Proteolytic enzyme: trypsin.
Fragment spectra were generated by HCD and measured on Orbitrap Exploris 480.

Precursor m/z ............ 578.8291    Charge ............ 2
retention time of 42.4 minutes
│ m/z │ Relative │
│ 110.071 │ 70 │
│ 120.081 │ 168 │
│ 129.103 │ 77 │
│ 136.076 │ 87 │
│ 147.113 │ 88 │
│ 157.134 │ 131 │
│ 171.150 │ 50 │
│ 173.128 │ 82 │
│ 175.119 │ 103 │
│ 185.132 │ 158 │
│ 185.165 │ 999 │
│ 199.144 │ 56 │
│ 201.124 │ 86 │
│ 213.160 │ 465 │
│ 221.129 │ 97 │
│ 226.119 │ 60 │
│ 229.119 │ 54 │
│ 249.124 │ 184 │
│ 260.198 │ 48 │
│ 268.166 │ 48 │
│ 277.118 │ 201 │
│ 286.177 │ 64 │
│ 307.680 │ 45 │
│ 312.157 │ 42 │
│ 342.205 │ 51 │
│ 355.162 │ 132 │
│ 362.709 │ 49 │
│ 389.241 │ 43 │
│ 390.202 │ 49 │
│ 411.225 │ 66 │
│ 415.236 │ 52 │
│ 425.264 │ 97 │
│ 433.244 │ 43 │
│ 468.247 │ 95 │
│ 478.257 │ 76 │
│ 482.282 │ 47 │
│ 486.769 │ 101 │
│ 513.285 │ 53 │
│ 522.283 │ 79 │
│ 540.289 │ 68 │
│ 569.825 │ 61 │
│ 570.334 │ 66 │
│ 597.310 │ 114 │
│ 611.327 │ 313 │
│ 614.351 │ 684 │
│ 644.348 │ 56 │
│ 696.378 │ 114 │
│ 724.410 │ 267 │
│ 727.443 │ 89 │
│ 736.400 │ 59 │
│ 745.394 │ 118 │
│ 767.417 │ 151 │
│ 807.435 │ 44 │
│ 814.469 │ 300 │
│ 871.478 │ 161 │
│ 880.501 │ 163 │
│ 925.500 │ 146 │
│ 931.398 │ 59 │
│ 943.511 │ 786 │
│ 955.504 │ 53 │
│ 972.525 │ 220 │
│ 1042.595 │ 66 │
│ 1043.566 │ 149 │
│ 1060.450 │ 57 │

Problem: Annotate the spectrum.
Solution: imm. H (110.071), imm. F (120.081), a2 (157.134), y1 (175.119), b2 (185.132), b3-H2O (268.166), b3 (286.177), y6 2+ (362.709), b4-H2O (415.236), y3 (425.264), b4 (433.244), y8-NH3 2+ (478.257), y8 2+ (486.769), y9-H2O 2+ (513.285), y9 2+ (522.283), y4 (540.289), p-H2O 2+ (569.825), y5 (611.327), y6 (724.410), y7 (871.478), y8-NH3 (955.504), y8 (972.525), y9 (1043.566)

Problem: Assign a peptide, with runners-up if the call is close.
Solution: {"IATFIADHIR": 0.99}

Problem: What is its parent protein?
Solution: S-formylglutathione hydrolase (Esd, Q9R0P3), residues 265 to 274.